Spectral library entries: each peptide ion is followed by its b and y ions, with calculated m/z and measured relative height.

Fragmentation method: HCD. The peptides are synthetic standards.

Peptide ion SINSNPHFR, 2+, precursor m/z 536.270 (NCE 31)
175.1190	402 = y1
201.1234	999 = b2
278.6532	30 = y4 2+
315.1663	84 = b3
322.1874	109 = y2
335.6746	14 = y5 2+
379.1906	24 = y6 2+
402.1983	20 = b4
436.2121	125 = y7 2+
459.2463	48 = y3
492.7541	26 = y8 2+
516.2413	8 = b5
556.2991	608 = y4
670.3420	127 = y5
750.3529	10 = b7
757.3740	216 = y6
871.4169	579 = y7
897.4213	4 = b8
984.5010	3 = y8

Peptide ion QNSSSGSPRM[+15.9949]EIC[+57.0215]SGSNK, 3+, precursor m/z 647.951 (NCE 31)
147.1128	114 = y1
243.1088	135 = b2
261.1557	94 = y2
330.1408	40 = b3
348.1878	23 = y3
405.2092	34 = y4
492.2412	123 = y5
647.7975	963 = y11 2+
652.2719	201 = y6
691.3136	238 = y12 2+
719.8243	886 = y13 2+
763.3403	999 = y14 2+
765.3560	40 = y7
797.8328	39 = b15 2+
806.8563	513 = y15 2+
841.3489	42 = b16 2+
850.3723	690 = y16 2+
907.3938	173 = y17 2+

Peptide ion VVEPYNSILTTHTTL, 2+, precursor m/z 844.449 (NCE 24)
132.1019	6 = y1
199.1441	539 = b2
233.1496	24 = y2
328.1867	282 = b3
334.1973	20 = y3
425.2395	13 = b4
471.2562	61 = y4
550.8010	5 = y10 2+
572.3038	66 = y5
588.3028	15 = b5
632.3326	11 = y11 2+
673.3515	182 = y6
677.8537	5 = b12 2+
680.8590	999 = y12 2+
702.3457	25 = b6
728.3776	22 = b13 2+
745.3803	300 = y13 2+
778.9014	31 = b14 2+
786.4356	190 = y7
789.3777	28 = b7
794.9145	21 = y14 2+
899.5197	58 = y8
902.4618	26 = b8
986.5517	75 = y9
1015.5459	23 = b9
1100.5946	73 = y10
1116.5935	5 = b10
1263.6580	26 = y11
1354.7002	5 = b12
1360.7107	434 = y12
1455.7478	4 = b13
1489.7533	94 = y13
1588.8217	5 = y14

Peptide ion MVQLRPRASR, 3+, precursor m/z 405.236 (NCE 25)
175.1190	422 = y1
231.1162	332 = b2
293.6746	284 = y5 2+
333.1881	66 = y3
359.1747	60 = b3
363.2100	81 = b6 2+
428.2672	190 = y7 2+
441.2605	78 = b7 2+
492.2965	999 = y8 2+
520.2951	87 = b9 2+
541.8307	532 = y9 2+
628.3599	69 = b5

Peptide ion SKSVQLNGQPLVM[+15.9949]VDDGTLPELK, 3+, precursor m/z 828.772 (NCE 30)
147.1128	95 = y1
216.1343	94 = b2
260.1969	154 = y2
303.1663	31 = b3
402.2347	63 = b4
471.7538	139 = b9 2+
486.2922	999 = y4
520.2802	158 = b10 2+
530.2933	70 = b5
576.8222	71 = b11 2+
599.3763	107 = y5
626.3564	68 = b12 2+
643.3774	139 = b6
666.8394	61 = y12 2+
699.8741	54 = b13 2+
757.4454	280 = y7
771.9078	357 = y14 2+
872.4724	202 = y8
942.5003	591 = b9
987.4993	591 = y9
1086.5677	435 = y10
1152.6372	184 = b11
1169.6016	200 = b22 2+
1233.6031	401 = y11
1251.7056	98 = b12
1332.6715	130 = y12
1445.7556	59 = y13
1542.8083	58 = y14

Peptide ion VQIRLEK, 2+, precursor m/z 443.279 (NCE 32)
147.1128	289 = y1
228.1343	358 = b2
249.1634	14 = b4 2+
273.1739	2 = y4 2+
276.1554	37 = y2
305.7054	4 = b5 2+
329.7159	10 = y5 2+
341.2183	12 = b3
370.2267	11 = b6 2+
389.2395	42 = y3
393.7452	320 = y6 2+
497.3195	98 = b4
545.3406	165 = y4
610.4035	55 = b5
658.4246	999 = y5
739.4461	261 = b6
786.4832	551 = y6

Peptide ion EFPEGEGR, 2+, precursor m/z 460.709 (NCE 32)
175.1190	50 = y1
232.1404	154 = y2
277.1183	44 = b2
322.6536	999 = y6 2+
361.1830	29 = y3
396.1878	7 = y7 2+
418.2045	509 = y4
547.2471	512 = y5
644.2998	829 = y6

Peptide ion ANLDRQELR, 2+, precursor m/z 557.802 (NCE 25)
175.1190	222 = y1
186.0873	89 = b2
288.2030	999 = y2
299.1714	14 = b3
351.2063	703 = y5 2+
414.1983	23 = b4
414.2039	23 = b7 2+
417.2456	14 = y3
465.2618	26 = y7 2+
470.7460	11 = b8 2+
522.2833	15 = y8 2+
545.3042	42 = y4
570.2994	33 = b5
698.3580	15 = b6
827.4006	620 = b7
940.4847	135 = b8

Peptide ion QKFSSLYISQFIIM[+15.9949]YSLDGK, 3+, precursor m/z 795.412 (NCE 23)
147.1128	81 = y1
204.1343	334 = y2
257.1608	25 = b2
319.1612	320 = y3
415.1917	36 = y7 2+
427.7240	119 = b7 2+
432.2453	233 = y4
471.7337	197 = y8 2+
484.2660	141 = b8 2+
519.2773	364 = y5
527.7820	119 = b9 2+
528.2757	166 = y9 2+
591.8113	208 = b10 2+
601.8099	268 = y10 2+
665.3455	435 = b11 2+
665.8392	605 = y11 2+
682.3406	484 = y6
691.3774	111 = b6
709.3552	230 = y12 2+
721.8876	236 = b12 2+
765.8973	38 = y13 2+
829.3760	589 = y7
851.9473	76 = b14 2+
854.4407	255 = b7
933.4789	80 = b15 2+
942.4601	999 = y8
967.5247	218 = b8
976.9949	33 = b16 2+
1054.5568	120 = b9
1055.5442	684 = y9
1091.0504	75 = b18 2+
1182.6154	118 = b10
1202.6125	470 = y10
1329.6837	100 = b11
1330.6711	171 = y11
1417.7031	118 = y12
1442.7678	39 = b12